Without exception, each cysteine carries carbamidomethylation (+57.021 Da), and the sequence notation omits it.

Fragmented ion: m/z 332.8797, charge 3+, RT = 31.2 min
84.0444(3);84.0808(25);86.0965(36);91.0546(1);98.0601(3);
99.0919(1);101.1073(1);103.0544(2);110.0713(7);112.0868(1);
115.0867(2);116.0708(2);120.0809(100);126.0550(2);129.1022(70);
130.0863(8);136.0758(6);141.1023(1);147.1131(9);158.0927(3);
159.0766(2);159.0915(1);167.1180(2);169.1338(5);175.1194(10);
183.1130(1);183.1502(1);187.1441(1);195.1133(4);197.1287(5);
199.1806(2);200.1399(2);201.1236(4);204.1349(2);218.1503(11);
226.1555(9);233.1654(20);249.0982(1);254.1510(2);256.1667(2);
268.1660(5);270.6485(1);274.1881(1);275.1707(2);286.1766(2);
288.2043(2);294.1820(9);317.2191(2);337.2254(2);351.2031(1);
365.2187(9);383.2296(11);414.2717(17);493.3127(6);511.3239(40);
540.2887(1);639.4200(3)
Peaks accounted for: y1 147.1131; y2 218.1503; y3 317.2191; y4 414.2717; y5 511.3239; y5(2+) 256.1667; y6 639.4200; y1-18 129.1022; y1-17 130.0863; y2-18 200.1399; y2-17 201.1236; a2 233.1654; internal-PP-28 167.1180; internal-PV-28 169.1338; internal-PP 195.1133; internal-PV 197.1287; internal-PK 226.1555; internal-PVA 268.1660; internal-PPV 294.1820; internal-PPVA 365.2187; Imm-K-17 84.0808; Imm-L/I 86.0965; Imm-K 101.1073; Imm-F 120.0809
Proposed peptide: FLPKPPVAK (secure, 99%)
Molecular formula: C50H81N11O10
Calculated monoisotopic mass: 995.6168 Da
Intensity explained: 82%
Protein: H/ACA ribonucleoprotein complex subunit (TGME49_272010, A0A125YY66)
Location: 135-143
Taxon: Toxoplasma gondii
Order taken from the database: F1-P3

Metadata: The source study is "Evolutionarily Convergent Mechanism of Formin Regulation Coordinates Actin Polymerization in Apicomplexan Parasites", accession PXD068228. Sample: Toxoplasma gondii ME49. The sample was digested using trypsin. The instrument used was Orbitrap Eclipse.